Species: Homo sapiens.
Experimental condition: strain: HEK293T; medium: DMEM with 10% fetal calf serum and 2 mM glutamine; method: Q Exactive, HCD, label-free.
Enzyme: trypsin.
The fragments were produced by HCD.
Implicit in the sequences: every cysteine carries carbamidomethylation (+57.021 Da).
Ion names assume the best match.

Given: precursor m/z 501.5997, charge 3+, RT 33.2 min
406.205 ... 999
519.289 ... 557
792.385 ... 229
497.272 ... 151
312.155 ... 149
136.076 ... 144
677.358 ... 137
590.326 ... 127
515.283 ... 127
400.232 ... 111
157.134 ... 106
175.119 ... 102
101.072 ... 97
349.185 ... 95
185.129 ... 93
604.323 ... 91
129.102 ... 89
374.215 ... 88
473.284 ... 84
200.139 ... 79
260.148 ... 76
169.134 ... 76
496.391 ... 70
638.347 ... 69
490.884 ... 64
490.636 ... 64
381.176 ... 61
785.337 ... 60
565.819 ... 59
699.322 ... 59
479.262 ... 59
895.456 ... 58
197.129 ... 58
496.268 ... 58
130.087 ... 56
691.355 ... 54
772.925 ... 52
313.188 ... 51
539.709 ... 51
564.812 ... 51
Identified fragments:
y1 +R	175.119
y3 +SS	349.185
y4 +G	406.205
y5 +L	519.289
y5++	260.148
y6 +A	590.326
y7 +S	677.358
y8 +D	792.385
b2 +LA	185.129
b3 +Q	313.188
b5 +TT	515.283
b5-H2O	497.272
b9-H2O	895.456
a2	157.134
internal PV-CO	169.134
internal PV	197.129
internal PVD	312.155
immonium Q	101.072
Rank 1: LAQTTPVDSALGSSR
Conf.: almost certain
Mods: none; Theoretical neutral mass: 1501.7736 Da; Error: +2.4 ppm; Matched intensity: 68%; Bonds covered: 10 of 14; Source protein: DNA-binding protein RFX7 (RFX7, Q2KHR2); Position in protein: 984-998; Observed mass: 1501.777 Da; Order taken from the database: L1-A2, P6-V7